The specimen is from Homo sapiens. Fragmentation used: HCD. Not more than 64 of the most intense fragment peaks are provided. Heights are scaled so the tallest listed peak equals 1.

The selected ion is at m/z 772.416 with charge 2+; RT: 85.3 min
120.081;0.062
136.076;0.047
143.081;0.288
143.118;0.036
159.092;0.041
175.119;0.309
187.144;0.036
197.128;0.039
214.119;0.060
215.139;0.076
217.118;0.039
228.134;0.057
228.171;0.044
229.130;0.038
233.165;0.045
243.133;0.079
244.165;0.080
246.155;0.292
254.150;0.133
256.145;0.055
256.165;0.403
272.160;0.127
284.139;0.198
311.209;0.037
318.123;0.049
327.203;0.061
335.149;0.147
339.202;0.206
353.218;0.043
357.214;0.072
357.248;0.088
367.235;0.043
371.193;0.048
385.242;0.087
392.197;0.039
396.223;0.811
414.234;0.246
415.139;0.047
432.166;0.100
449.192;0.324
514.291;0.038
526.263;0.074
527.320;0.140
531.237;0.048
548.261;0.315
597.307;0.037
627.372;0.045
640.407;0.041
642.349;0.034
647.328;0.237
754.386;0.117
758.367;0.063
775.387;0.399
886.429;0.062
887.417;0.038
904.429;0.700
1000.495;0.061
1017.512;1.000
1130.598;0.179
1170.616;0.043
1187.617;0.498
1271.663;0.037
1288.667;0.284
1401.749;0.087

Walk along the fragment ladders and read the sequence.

The neutral mass of the precursor (m/z 772.416, 2+) is 1542.817 Da.

y series | from C-terminus | start H2O + H+ (19.018):
y1 175.119: +156.101 = R
y2 335.149: +160.030 = C(+57.02)
y3 449.192: +114.043 = N
y4 548.261: +99.069 = V
y5 647.328: +99.067 = V
y6 775.387: +128.059 = Q
y7 904.429: +129.042 = E
y8 1017.512: +113.083 = L/I
y9 1130.598: +113.086 = L/I
y10 1187.617: +57.019 = G
y11 1288.667: +101.050 = T
y12 1401.749: +113.082 = L/I
Last y -> MH+ (whole peptide): 142.08 = a gap consistent with A + A

Series: b; read from: N-terminus; start: a proton (1.007):
b 143.081: +142.074 = a gap consistent with A + A
b 256.165: +113.084 = L/I
b 357.214: +101.049 = T
b 414.234: +57.020 = G
b 527.320: +113.086 = L/I
b 640.407: +113.087 = L/I

From these steps alone: [142.074]LTGLLEQVVNC[Carbamidomethyl]R. Each L may be isoleucine.

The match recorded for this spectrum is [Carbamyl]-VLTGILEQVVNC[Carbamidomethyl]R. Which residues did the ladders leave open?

[Carbamyl]-V weighs 142.074, for the gap of 142.074.
The whole peptide comes to 1542.819 Da, against 1542.817 measured.

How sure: 0.99
Peak labels: b_1 = 143.081; y_1 = 175.119; int(LT-CO) = 187.144; int(LT-H2O) = 197.128; int(VN) = 214.119; int(LT) = 215.139; int(QV) = 228.134; a_2 = 228.171; int(LE) = 243.133; int(LTG-H2O) = 254.150; b_2 = 256.165; int(LTG) = 272.160; y_2-NH3 = 318.123; int(QVV) = 327.203; y_2 = 335.149; b_3-H2O = 339.202; b_3 = 357.214; int(LEQ) = 371.193; int(LTGI) = 385.242; b_4-H2O = 396.223; b_4 = 414.234; y_3-NH3 = 432.166; y_3 = 449.192; b_5 = 527.320; y_4-NH3 = 531.237; y_4 = 548.261; b_6 = 640.407; y_5 = 647.328; y_6-NH3 = 758.367; y_6 = 775.387; y_7 = 904.429; y_8-NH3 = 1000.495; y_8 = 1017.512; y_9 = 1130.598; y_10 = 1187.617; y_11 = 1288.667; y_12 = 1401.749